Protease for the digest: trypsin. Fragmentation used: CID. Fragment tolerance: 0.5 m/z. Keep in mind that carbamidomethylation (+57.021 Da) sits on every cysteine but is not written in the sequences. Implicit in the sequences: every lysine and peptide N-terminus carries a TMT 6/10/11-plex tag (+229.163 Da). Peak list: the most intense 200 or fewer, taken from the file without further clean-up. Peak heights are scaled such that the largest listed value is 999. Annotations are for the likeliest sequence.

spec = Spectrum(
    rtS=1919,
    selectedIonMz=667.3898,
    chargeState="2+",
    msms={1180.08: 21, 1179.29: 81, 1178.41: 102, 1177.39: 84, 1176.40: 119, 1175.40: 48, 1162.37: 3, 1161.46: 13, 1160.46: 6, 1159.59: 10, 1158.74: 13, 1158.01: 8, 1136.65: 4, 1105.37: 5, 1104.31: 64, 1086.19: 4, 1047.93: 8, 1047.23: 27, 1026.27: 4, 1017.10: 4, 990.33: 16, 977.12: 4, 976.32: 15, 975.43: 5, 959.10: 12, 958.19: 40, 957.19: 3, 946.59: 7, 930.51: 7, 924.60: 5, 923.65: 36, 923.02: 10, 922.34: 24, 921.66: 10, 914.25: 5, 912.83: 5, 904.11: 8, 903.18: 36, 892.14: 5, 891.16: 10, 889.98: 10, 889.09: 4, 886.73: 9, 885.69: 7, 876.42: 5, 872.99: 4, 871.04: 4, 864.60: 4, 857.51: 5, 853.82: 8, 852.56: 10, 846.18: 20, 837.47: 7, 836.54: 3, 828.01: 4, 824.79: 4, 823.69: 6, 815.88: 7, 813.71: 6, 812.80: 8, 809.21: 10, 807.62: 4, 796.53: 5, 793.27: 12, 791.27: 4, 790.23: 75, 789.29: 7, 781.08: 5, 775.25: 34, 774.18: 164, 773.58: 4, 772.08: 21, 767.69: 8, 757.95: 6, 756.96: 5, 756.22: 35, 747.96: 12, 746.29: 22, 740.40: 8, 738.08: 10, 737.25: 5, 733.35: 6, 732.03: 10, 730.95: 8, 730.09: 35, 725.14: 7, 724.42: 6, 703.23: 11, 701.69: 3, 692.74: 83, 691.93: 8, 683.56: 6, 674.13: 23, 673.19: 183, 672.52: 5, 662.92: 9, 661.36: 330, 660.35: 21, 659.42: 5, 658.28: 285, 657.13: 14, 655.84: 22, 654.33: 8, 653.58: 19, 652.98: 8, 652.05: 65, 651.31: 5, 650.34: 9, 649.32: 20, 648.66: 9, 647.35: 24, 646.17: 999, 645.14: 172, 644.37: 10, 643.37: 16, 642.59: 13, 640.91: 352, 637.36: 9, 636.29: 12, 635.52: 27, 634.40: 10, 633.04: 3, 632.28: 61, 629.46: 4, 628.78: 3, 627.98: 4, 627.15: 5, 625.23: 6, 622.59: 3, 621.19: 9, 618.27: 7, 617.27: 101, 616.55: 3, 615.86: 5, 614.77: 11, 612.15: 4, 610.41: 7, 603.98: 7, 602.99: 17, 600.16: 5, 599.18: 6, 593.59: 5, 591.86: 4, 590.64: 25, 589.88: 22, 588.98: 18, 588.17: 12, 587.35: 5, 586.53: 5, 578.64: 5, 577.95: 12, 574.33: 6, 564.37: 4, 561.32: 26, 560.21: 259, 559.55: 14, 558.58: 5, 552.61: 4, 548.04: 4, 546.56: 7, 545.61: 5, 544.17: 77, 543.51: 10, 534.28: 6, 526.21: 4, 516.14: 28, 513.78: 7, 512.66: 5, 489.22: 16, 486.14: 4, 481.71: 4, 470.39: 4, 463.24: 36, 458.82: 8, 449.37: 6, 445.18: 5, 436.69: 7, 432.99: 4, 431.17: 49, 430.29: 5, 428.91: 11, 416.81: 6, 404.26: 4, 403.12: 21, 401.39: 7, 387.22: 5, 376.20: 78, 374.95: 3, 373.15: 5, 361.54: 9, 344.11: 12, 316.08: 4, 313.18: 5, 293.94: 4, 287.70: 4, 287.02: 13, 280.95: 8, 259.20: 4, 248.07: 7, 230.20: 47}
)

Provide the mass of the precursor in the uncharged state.
Using (m/z − 1.00728) × 2, the mass is 1332.765 Da.

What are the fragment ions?
- 376.20: y1
- 403.12: a3
- 431.17: b3
- 463.24: y2
- 544.17: b4
- 560.21: y3
- 561.32: y3 isotope
- 645.14: a5
- 658.28: p-H2O++
- 661.36: y4
- 673.19: b5
- 674.13: b5 isotope
- 746.29: a6
- 756.22: b6-H2O
- 774.18: b6
- 775.25: b6 isotope
- 790.23: y5
- 791.27: y5 isotope
- 958.19: b8
- 959.10: b8 isotope

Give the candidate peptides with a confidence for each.
#1 GGSLETPSK	99%